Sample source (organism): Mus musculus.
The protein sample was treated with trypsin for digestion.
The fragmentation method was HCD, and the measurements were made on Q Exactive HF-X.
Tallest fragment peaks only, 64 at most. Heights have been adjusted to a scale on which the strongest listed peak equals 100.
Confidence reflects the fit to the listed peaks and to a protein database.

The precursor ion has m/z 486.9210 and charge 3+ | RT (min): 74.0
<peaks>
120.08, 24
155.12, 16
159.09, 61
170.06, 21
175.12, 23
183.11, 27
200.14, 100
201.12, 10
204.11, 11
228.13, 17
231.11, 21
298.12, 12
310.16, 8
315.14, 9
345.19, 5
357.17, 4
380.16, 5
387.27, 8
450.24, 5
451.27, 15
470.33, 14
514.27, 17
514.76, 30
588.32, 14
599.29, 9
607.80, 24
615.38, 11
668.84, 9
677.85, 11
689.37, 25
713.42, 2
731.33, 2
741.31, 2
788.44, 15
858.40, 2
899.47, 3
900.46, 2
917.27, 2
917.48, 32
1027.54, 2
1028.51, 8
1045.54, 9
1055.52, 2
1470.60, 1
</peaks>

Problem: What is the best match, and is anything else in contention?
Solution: NLWQEVTHYLR
Est. probability: 99%

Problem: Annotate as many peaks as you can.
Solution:
a2: 200.14
Imm-W: 159.09
y7: 917.48
y8-NH3(2+): 514.76
internal VT-H2O: 183.11
y5: 689.37
y9-NH3(2+): 607.80
y1: 175.12
b2: 228.13
y8-H2O(2+): 514.27
y3: 451.27
y6: 788.44
y4: 588.32
internal VT: 201.12
internal WQ: 315.14
y8: 1045.54
y8-NH3: 1028.51
y7-H2O(2+): 450.24
y5(2+): 345.19
internal QEV: 357.17
y7-H2O: 899.47
y7-NH3: 900.46

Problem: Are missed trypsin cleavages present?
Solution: None.